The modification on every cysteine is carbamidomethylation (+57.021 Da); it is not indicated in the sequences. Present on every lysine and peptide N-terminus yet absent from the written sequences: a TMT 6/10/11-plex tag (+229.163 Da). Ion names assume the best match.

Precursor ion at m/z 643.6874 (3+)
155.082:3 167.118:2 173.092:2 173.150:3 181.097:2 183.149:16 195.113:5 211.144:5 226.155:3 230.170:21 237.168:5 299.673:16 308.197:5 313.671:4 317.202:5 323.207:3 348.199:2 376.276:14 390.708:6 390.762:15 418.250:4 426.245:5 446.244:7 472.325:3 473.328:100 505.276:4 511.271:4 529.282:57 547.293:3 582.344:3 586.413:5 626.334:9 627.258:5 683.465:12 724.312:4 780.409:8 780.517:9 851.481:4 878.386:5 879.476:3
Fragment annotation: 376.28 = y1; 473.33 = y2; 237.17 = y2++; 586.41 = y3; 683.47 = y4; 780.52 = y5; 390.76 = y5++; 155.08 = internal PG; 167.12 = internal PP-CO; 183.15 = internal PL-CO; 195.11 = internal PP; 211.14 = internal PL; 308.20 = internal PPL; 230.17 = cleaved tag
Likeliest peptide: VGS(+79.97)PGPHAHPPLPK (90%)
PTMs: phosphorylation on S3
Calculated monoisotopic mass: 1928.0439 Da
Precursor error: -1.8 ppm
Share of listed intensity explained: 56%
Bonds covered: 5 of 13
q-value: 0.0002
Protein: Proline-rich protein 23A (PRR23A, A6NEV1)
Residues: 240-253
Protein's organism: Homo sapiens
Observed mass: 1928.040 Da

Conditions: Organism of origin: Homo sapiens. The sample: strain: HuCCT1; material: biliary tract cancer cells; extract: IMAC phosphopeptide enrichment. The digest was prepared with trypsin. These spectra were measured on Q Exactive.